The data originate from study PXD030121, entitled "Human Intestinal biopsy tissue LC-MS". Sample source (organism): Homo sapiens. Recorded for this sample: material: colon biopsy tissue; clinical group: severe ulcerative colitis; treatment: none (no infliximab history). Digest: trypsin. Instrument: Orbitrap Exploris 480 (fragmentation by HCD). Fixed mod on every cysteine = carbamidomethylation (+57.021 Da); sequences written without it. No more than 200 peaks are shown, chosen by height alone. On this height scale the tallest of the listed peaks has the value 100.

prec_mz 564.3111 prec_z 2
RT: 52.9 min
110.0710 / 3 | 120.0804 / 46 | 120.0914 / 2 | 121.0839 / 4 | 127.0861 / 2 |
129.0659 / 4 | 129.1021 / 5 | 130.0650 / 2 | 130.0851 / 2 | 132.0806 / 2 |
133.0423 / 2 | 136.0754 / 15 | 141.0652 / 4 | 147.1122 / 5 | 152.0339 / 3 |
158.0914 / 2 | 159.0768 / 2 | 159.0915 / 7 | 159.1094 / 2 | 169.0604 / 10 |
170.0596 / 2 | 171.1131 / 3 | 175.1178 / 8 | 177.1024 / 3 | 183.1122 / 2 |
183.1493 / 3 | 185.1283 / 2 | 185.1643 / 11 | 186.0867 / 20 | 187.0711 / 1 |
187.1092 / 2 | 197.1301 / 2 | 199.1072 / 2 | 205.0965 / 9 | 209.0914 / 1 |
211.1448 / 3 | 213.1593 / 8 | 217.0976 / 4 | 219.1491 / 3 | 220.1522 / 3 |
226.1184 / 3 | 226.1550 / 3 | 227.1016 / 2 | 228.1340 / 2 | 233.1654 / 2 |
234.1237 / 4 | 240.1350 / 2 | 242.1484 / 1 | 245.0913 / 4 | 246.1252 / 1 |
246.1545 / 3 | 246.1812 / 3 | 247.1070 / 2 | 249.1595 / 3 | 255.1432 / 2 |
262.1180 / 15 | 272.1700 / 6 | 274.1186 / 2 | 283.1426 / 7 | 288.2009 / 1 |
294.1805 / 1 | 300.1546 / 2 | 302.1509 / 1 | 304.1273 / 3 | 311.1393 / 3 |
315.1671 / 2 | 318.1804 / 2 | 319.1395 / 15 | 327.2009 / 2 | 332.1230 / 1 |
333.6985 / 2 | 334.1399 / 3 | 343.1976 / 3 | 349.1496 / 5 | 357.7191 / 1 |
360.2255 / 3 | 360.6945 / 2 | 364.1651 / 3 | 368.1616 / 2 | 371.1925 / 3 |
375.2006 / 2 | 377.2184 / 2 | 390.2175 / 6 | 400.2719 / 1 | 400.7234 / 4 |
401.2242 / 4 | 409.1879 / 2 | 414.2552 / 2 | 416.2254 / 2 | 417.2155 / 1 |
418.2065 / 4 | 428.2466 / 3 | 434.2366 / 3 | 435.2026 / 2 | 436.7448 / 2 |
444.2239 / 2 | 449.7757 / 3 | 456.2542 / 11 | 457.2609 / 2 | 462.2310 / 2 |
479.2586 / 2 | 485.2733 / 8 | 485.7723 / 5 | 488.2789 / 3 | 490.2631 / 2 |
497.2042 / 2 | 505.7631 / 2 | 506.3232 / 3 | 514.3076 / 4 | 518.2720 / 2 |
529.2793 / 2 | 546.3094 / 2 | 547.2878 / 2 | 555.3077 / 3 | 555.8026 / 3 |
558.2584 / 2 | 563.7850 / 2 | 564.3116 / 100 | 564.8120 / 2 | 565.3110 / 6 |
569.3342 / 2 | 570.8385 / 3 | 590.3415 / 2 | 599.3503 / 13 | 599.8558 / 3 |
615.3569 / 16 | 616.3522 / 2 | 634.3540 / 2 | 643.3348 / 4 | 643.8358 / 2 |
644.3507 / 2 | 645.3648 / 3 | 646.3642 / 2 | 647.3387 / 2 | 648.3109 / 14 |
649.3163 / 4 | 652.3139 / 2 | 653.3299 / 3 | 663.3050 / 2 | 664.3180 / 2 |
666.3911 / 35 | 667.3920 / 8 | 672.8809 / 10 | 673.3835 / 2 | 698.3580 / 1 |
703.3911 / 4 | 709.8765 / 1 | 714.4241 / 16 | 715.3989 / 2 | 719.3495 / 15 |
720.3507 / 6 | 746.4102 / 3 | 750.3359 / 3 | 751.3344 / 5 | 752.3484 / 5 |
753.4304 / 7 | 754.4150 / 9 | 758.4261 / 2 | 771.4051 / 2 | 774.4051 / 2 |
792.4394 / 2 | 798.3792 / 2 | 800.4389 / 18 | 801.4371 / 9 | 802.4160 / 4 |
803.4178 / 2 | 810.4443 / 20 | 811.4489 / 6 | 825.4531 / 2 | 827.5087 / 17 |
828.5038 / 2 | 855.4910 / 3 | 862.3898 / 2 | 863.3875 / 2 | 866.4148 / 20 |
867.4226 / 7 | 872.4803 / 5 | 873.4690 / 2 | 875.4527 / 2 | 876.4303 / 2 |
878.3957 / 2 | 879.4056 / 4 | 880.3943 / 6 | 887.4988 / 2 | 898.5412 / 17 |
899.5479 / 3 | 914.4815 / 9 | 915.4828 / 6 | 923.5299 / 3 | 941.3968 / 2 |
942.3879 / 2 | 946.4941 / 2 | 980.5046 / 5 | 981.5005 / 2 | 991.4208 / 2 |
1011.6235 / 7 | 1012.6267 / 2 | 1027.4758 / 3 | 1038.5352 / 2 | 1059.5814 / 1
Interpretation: FGLGSPLPSPR
ID confidence: very strong
Alternative assignments: nothing close
Modified residues: none
Molecular formula: C52H82N14O14
Calculated mass: 1126.6135 Da
Explained intensity: 30%
Cleavages seen: 8 of 10
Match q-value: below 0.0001
Protein match: Nuclear factor of activated T-cells, cytoplasmic 4 (NFATC4, Q14934)
Organism: Homo sapiens
Matched peaks: 120.0804 -> immonium F; 121.0839 -> immonium F+i; 158.0914 -> y1-NH3; 175.1178 -> y1; 177.1024 -> a2; 205.0965 -> b2; 228.1340 -> internal GLG; 255.1432 -> y2-NH3; 272.1700 -> y2; 315.1671 -> internal GLGS; 318.1804 -> b3; 333.6985 -> y6^2; 375.2006 -> b4; 377.2184 -> y7^2; 434.2366 -> a5; 444.2239 -> b5-H2O; 456.2542 -> y4; 457.2609 -> y4+i; 462.2310 -> b5; 555.3077 -> p-H2O^2; 555.8026 -> p-NH3^2; 564.3116 -> p^2; 564.8120 -> p^2+i; 569.3342 -> y5; 666.3911 -> y6; 667.3920 -> y6+i; 753.4304 -> y7; 792.4394 -> y8-H2O; 810.4443 -> y8; 811.4489 -> y8+i; 923.5299 -> y9